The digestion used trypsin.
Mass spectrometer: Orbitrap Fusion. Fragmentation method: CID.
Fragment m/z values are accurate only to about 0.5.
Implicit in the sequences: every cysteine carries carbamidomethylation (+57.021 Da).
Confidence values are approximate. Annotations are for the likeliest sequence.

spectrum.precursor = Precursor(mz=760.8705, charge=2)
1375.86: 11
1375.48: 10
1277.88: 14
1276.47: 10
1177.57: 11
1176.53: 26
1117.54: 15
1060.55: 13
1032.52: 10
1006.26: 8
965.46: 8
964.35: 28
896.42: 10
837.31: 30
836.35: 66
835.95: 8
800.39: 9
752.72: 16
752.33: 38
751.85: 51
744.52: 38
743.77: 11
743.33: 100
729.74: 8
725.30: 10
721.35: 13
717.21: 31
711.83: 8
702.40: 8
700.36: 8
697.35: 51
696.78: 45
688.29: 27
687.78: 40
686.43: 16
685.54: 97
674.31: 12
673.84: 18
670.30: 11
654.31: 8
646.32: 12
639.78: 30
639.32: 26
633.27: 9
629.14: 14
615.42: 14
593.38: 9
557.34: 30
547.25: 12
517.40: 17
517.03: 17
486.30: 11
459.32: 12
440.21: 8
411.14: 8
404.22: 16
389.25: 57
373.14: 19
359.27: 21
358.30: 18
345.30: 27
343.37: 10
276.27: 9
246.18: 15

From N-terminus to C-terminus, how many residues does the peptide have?
A total of 13 residues.

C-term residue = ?
K, that is, lysine.

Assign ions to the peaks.
mz,ion
246.18,y2
345.30,y3
557.34,y5
685.54,y6
343.37,y6++
800.39,y7
1060.55,y9
1117.54,y10
639.78,y11++
696.78,y12++
404.22,b3
721.35,b6
836.35,b7
964.35,b8
1176.53,b10
687.78,b12++ or y12-H2O++
751.85,prec-H2O++
686.43,y6 M+1
837.31,b7 M+1
965.46,b8 M+1
1177.57,b10 M+1

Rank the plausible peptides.
KDCGPYDKPDVVK, 0.99

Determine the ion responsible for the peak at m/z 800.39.
mz=800.39; ion=y7; description=the last 7 residues (DKPDVVK), charge 1+